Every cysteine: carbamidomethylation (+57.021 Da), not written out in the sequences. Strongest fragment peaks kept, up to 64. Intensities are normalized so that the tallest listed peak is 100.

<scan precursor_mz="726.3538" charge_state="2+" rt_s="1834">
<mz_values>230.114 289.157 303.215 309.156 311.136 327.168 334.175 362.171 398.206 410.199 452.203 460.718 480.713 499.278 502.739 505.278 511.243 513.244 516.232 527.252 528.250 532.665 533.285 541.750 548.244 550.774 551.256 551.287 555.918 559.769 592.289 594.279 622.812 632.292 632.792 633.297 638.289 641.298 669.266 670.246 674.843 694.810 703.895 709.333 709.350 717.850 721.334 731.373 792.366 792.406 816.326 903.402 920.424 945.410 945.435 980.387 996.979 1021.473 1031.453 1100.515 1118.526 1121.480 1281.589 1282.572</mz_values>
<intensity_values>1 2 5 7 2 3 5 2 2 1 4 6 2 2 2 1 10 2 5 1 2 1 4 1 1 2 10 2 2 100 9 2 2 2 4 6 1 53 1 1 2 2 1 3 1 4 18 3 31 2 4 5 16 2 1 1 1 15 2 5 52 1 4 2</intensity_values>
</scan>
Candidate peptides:
- GLYPTQAECEKR	50%
- GIYPTQAECEKR	50%
Ion assignments (top candidate):
559.77	y9^2
641.30	y10^2
1118.53	y9
792.37	y6
721.33	y5
920.42	y7
1021.47	y8
511.24	y8^2
551.26	y9-NH3^2
592.29	y4
309.16	internal PTQ-H2O
633.30	y10-NH3^2+i
460.72	y7^2
903.40	y7-NH3
1100.52	y9-H2O
334.18	b3
303.22	y2
1281.59	y10
632.79	y10-NH3^2
452.20	y7-NH3^2
327.17	internal PTQ
731.37	b7
362.17	internal YPT
632.29	y10-H2O^2
398.21	internal PTQA
230.11	internal TQ

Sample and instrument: The sample derives from Adineta vaga. The digestion used trypsin. The spectra were recorded on timsTOF Pro.